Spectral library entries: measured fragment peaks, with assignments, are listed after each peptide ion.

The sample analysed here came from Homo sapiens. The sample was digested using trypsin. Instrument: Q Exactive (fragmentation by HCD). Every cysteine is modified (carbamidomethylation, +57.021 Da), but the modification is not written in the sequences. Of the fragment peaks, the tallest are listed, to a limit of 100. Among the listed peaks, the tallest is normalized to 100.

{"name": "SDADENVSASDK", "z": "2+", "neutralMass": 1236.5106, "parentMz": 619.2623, "data": [[125.330, 5], [125.365, 7], [129.101, 26, "y1-H2O"], [129.109, 5], [130.085, 16, "y1-NH3"], [131.081, 10, "int. SA-CO"], [136.074, 6], [141.101, 9], [147.112, 41, "y1"], [151.706, 6], [155.080, 7], [157.061, 47], [159.075, 11, "int. SA"], [169.096, 9], [175.071, 53, "a2"], [175.118, 34], [179.046, 6], [183.074, 8], [185.054, 9, "b2-H2O"], [187.069, 18, "int. DA"], [187.143, 25], [187.297, 9], [195.086, 17], [197.416, 7], [199.106, 6], [201.122, 12], [203.049, 7], [203.066, 100, "b2"], [226.117, 11], [227.100, 9], [244.091, 10, "int. EN"], [244.164, 27], [245.076, 28, "int. DE"], [262.138, 20, "y2"], [271.172, 8], [274.101, 22, "b3"], [288.202, 12], [294.860, 7], [309.455, 14], [314.097, 11], [332.109, 11], [341.218, 39], [349.173, 38, "y3"], [358.198, 9], [359.115, 8], [375.233, 19], [389.129, 20, "b4"], [420.204, 25, "y4"], [420.599, 9], [420.808, 8], [421.013, 9], [446.043, 11], [453.200, 11], [461.227, 9], [472.231, 17], [504.273, 37], [505.245, 12], [507.240, 94, "y5"], [540.956, 11], [600.331, 9], [601.297, 13], [602.282, 13], [605.907, 12], [606.295, 24], [606.657, 9], [696.371, 14], [720.351, 41, "y7"], [849.381, 36, "y8"], [892.403, 10], [902.947, 10], [964.411, 36, "y9"], [1035.451, 37, "y10"]]}
Certainty: confident

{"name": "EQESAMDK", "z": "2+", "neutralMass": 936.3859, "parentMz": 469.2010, "data": [[120.081, 68], [129.066, 67], [129.102, 84, "y1-H2O"], [130.050, 18], [130.086, 40, "y1-NH3"], [132.066, 9], [133.043, 14], [136.076, 26], [147.076, 14], [147.113, 62, "y1"], [156.077, 11], [157.060, 14], [158.091, 14], [159.076, 16], [165.102, 52], [167.081, 17], [169.061, 10], [169.133, 11], [171.076, 18], [175.071, 69], [175.105, 75], [175.121, 65], [181.061, 17], [185.056, 12], [185.092, 15], [186.088, 11], [187.073, 10], [187.106, 13], [189.087, 26], [195.076, 30], [197.129, 15], [199.071, 27], [202.082, 21], [203.066, 30], [203.102, 20], [212.103, 44], [213.087, 13], [216.134, 20], [217.082, 22], [223.071, 32], [223.151, 10], [224.167, 9], [226.119, 19], [231.096, 15], [237.068, 10], [237.134, 11], [237.156, 13], [240.097, 100, "b2-H2O"], [240.135, 12], [241.081, 37, "b2-NH3"], [249.097, 13], [249.915, 9], [255.144, 10], [259.109, 25], [262.138, 96, "y2"], [269.125, 15], [272.172, 15], [276.134, 69], [284.171, 19], [286.107, 10], [286.142, 23], [287.138, 12], [304.162, 19], [305.153, 11], [314.098, 19], [318.117, 9], [352.114, 16], [365.178, 14], [369.142, 13, "b3-H2O"], [374.167, 16], [391.193, 82], [393.180, 48, "y3"], [406.193, 16], [416.202, 22], [420.251, 11], [421.140, 22], [421.720, 12], [446.447, 12], [450.234, 92], [456.261, 15], [464.220, 66, "y4"], [475.248, 21], [490.261, 64], [492.170, 16], [523.262, 46], [533.247, 13, "y5-H2O"], [551.251, 72, "y5"], [605.286, 84], [606.066, 12], [606.768, 13], [662.276, 30, "y6-H2O"], [680.289, 43, "y6"], [706.365, 18], [708.339, 21], [716.324, 15], [734.331, 51], [864.700, 14], [876.074, 14], [946.094, 14], [947.614, 17]]}
Certainty: confident

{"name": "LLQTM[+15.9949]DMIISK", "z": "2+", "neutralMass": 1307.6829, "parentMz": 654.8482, "data": [[120.081, 20], [129.102, 41, "y1-H2O"], [130.065, 4], [130.086, 15, "y1-NH3"], [131.118, 5], [133.043, 5], [136.075, 20], [147.113, 27, "y1"], [151.458, 4], [155.081, 4], [157.133, 10], [159.091, 5], [171.076, 7], [174.160, 8], [175.119, 13], [183.113, 6], [183.149, 6], [185.092, 6], [187.106, 6], [187.143, 6], [189.087, 7], [199.107, 5], [199.180, 100, "a2"], [200.139, 15], [201.086, 8], [201.123, 12], [202.082, 9], [212.102, 5], [213.085, 4], [215.139, 6], [216.134, 12, "y2-H2O"], [217.081, 20], [226.119, 5], [227.176, 25, "b2"], [228.135, 6], [234.145, 79, "y2"], [237.274, 4], [242.149, 13], [244.092, 5], [247.074, 6], [251.149, 5], [309.107, 7], [309.357, 7], [325.186, 6, "int. LQT-H2O"], [330.169, 7], [343.200, 5, "int. LQT"], [347.228, 41, "y3"], [355.234, 9, "b3"], [360.159, 8, "int. DMI"], [364.118, 8, "int. TM[+15.9949]D"], [420.449, 5], [420.713, 5], [422.227, 6], [445.023, 8], [460.313, 22, "y4"], [470.224, 5], [475.147, 35], [495.155, 17, "int. TM[+15.9949]DM"], [500.760, 14], [521.322, 8], [523.749, 12], [532.762, 40, "y9-H2O 2+"], [539.169, 7], [540.778, 7], [546.802, 6], [555.281, 6], [580.328, 8], [580.785, 9], [589.303, 9, "y10-H2O 2+"], [591.355, 12, "y5"], [605.204, 7], [605.326, 6], [606.193, 19], [608.243, 8], [650.362, 7], [662.021, 6], [672.295, 8], [706.380, 21, "y6"], [718.302, 7], [719.271, 12], [736.300, 11], [763.449, 9], [789.415, 9, "y7-CH4SO"], [829.433, 7], [831.365, 11, "b7-H2O"], [853.418, 10, "y7"], [864.696, 8], [878.473, 14], [890.461, 30, "y8-CH4SO"], [946.810, 7], [947.494, 7], [954.458, 44, "y8"], [955.478, 9], [979.521, 24], [1001.492, 26], [1018.523, 17, "y9-CH4SO"], [1065.494, 17, "y9-NH3"], [1082.519, 16, "y9"], [1177.011, 8], [1254.608, 6]]}
Certainty: confident